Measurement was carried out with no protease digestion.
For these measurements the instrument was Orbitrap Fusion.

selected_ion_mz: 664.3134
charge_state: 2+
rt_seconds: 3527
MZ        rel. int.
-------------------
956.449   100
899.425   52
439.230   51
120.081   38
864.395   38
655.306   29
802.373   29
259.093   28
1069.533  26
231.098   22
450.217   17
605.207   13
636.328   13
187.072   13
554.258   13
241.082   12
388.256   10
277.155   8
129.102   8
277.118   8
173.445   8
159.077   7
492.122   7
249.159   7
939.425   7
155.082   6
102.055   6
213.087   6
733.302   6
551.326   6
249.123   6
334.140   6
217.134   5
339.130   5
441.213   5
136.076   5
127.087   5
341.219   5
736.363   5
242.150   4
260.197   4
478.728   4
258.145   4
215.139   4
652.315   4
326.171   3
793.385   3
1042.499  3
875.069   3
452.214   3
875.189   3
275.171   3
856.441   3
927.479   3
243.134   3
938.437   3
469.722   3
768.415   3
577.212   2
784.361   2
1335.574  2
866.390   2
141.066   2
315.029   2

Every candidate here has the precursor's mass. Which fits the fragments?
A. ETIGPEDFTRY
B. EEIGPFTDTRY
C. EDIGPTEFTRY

Result: B, EEIGPFTDTRY. b and y ions matched in the spectrum: 2 for A, 10 for B and 1 for C.

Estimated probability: 0.99
Assigned peaks: 102.06 (a1); 120.08 (immonium F); 127.09 (int. GP-CO); 136.08 (immonium Y); 155.08 (int. GP); 215.14 (int. EI-CO); 231.10 (a2); 241.08 (b2-H2O); 243.13 (int. EI); 249.12 (int. FT); 259.09 (b2); 439.23 (y3); 441.21 (y7-H2O++); 450.22 (y7++); 469.72 (y8-H2O++); 478.73 (y8++); 554.26 (y4); 655.31 (y5); 784.36 (y6-H2O); 802.37 (y6); 899.43 (y7); 938.44 (y8-H2O); 939.43 (y8-NH3); 956.45 (y8); 1069.53 (y9)